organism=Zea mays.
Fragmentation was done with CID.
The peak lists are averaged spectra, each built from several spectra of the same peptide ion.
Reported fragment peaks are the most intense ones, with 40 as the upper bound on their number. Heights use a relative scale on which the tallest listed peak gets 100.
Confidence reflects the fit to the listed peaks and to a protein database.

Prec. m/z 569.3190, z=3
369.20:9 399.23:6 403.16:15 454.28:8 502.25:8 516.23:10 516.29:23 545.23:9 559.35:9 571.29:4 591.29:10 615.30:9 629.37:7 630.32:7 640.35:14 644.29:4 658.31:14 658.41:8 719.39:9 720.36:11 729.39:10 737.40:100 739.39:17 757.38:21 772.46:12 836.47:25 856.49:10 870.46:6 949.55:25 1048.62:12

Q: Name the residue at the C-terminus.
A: That is lysine (K).

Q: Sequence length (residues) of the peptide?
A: A total of 15 residues.

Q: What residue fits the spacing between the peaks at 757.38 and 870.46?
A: The peaks are 113.08 apart, matching leucine or isoleucine (L/I) with residue mass 113.08.

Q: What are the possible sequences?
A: {"AASEWLVIVPWGLHK": "99%"}

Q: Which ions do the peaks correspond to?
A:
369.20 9 y6^2
399.23 6 internal WLV
403.16 15 internal SEW
454.28 8 y4
502.25 8 unknown
516.23 10 internal SEWL
516.29 23 unknown
545.23 9 b5
559.35 9 unknown
571.29 4 unknown
591.29 10 internal PWGLH
615.30 9 unknown
629.37 7 unknown
630.32 7 a6
640.35 14 y5
644.29 4 unknown
658.31 14 b6
658.41 8 unknown
719.39 9 unknown
720.36 11 unknown
729.39 10 a7
737.40 100 y6
739.39 17 unknown
757.38 21 b7
772.46 12 unknown
836.47 25 y7
856.49 10 unknown
870.46 6 b8
949.55 25 y8
1048.62 12 y9

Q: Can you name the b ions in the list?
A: b5, b6, b7 and b8.